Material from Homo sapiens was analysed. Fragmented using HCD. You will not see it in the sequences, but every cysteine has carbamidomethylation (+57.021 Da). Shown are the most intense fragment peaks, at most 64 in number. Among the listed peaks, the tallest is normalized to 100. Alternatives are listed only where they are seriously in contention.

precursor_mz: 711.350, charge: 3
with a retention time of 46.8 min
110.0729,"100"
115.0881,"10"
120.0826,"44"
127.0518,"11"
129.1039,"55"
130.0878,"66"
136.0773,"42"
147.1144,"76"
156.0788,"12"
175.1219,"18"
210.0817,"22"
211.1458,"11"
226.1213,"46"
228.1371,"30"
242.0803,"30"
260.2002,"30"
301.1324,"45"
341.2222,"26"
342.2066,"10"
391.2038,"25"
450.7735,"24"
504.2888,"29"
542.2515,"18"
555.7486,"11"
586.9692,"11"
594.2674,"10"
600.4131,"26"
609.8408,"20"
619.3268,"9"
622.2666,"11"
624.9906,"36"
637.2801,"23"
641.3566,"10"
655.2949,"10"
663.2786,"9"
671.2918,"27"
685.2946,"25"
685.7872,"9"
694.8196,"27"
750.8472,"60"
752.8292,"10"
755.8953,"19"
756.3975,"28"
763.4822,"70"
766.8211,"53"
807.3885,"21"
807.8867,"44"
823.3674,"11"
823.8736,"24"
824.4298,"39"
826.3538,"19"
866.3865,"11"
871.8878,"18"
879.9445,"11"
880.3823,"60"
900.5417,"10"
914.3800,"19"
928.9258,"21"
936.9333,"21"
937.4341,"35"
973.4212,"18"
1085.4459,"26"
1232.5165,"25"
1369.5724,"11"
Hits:
1. GSDPQHYEGNFHYINLIK 99%
Formula: C97H138N26O29
Matched intensity: 73%
Protein: Renin (REN, P00797)
Protein's organism: Homo sapiens
Precursor neutral mass: 2131.028 Da
Stretches of unproven order: G1-D3, P4-Q5, Y7-E8, G9-N10
Assigned peaks: 110.0729 is imm. H, 147.1144 is y1, 763.4822 is y6, 130.0878 is y1-NH3, 880.3823 is b15^2+, 129.1039 is y1-H2O, 766.8211 is b13^2+, 226.1213 is internal-PQ, 301.1324 is internal-HY, 120.0826 is imm. F, 136.0773 is imm. Y, 824.4298 is y13^2+, 624.9906 is y15^3+, 937.4341 is b16^2+ isotope, 260.2002 is y2, 228.1371 is internal-IN, 242.0803 is b3-H2O, 504.2888 is internal-YINL, 756.3975 is y12^2+ isotope, 1085.4459 is b10, 341.2222 is internal-INL, 600.4131 is y5, 391.2038 is internal-YIN, 685.2946 is b12^2+, 1232.5165 is b11, 450.7735 is y7^2+, 936.9333 is b16^2+, 609.8408 is y10^2+, 914.3800 is b8, 755.8953 is y12^2+, 871.8878 is b15-NH3^2+, 622.2666 is b6, 823.3674 is b14^2+, 879.9445 is y14-NH3^2+, 127.0518 is b2-H2O, 1369.5724 is b12, 594.2674 is a6, 900.5417 is y7, 655.2949 is internal-PQHYE